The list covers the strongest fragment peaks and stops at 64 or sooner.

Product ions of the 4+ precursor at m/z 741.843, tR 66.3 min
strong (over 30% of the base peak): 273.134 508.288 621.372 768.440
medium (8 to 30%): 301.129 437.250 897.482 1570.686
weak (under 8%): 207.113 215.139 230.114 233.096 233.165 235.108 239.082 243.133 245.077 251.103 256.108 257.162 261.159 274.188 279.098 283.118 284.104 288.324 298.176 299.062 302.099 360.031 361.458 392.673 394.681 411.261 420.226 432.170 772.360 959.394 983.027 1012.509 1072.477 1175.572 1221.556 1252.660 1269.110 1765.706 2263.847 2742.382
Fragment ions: 274.188 [y2], 437.250 [y3], 508.288 [y4], 621.372 [y5], 768.440 [y6], 897.482 [y7], 1012.509 [y8], 1175.572 [y9], 301.129 [b2], 432.170 [b3], 257.162 [y2-NH3], 420.226 [y3-NH3], 283.118 [b2-H2O], 284.104 [b2-NH3], 273.134 [a2], 207.113 [int(AY-CO)], 215.139 [int(EL-CO)], 230.114 [int(TQ)], 233.096 [int(MT)], 233.165 [int(FL-CO)], 235.108 [int(AY)], 243.133 [int(EL)], 245.077 [int(DE)], 251.103 [int(DY-CO)], 261.159 [int(FL)], 279.098 [int(DY)], 302.099 [int(DGE)]
Candidate: NWMTQNDKNKDGELDYDEFLAYVR
Certainty: strong
Intensity explained: 80%; Cleavages seen: 10 of 23; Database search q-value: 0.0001; Protein match: 16 kDa calcium-binding protein (Q07167); Protein positions: 116-139; Species: Schistosoma mansoni

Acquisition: The specimen is from Schistosoma mansoni. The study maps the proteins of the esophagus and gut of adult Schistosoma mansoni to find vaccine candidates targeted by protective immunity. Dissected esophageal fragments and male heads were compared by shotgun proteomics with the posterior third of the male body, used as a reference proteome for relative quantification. Sample details: material: esophageal fragment; time: adult, 45 days after mouse infection. Cleavage enzyme: trypsin.